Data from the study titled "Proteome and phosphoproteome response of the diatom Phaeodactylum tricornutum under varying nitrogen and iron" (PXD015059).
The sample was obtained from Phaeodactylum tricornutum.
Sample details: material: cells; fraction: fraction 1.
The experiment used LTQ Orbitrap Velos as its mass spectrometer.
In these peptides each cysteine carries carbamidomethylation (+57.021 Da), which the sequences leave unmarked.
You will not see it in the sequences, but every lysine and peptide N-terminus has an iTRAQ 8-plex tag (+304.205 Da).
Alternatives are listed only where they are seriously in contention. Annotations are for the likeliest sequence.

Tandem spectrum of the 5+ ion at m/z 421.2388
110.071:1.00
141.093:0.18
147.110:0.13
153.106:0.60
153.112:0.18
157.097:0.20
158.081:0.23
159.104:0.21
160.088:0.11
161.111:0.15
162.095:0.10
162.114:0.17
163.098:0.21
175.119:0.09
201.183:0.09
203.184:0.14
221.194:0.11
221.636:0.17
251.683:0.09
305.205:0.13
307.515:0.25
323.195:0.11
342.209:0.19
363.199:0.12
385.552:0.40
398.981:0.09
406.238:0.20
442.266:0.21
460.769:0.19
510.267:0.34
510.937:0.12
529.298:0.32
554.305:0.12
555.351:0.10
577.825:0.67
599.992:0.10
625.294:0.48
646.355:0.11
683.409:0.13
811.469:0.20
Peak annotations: [(175.119, "y1+"), (363.199, "y3+"), (510.267, "y4+"), (625.294, "y5+"), (529.298, "y6++"), (577.825, "y7++"), (385.552, "y7+++"), (646.355, "y8++"), (554.305, "y11+++"), (442.266, "b1+"), (221.636, "b1++"), (555.351, "b2+"), (683.409, "b3+"), (342.209, "b3++"), (811.469, "b4+"), (406.238, "b4++"), (110.071, "Imm-H")]
Candidate: HLQQHPKDFSTR
Assignment confidence: high
Modified residues: only the fixed ones; Elemental formula: C79[13C]14H148N28[15N]2O25; Calculated monoisotopic mass: 2101.1642 Da; Intensity explained: 56%; Neutral mass: 2101.158 Da; Order taken from the database: S10-T11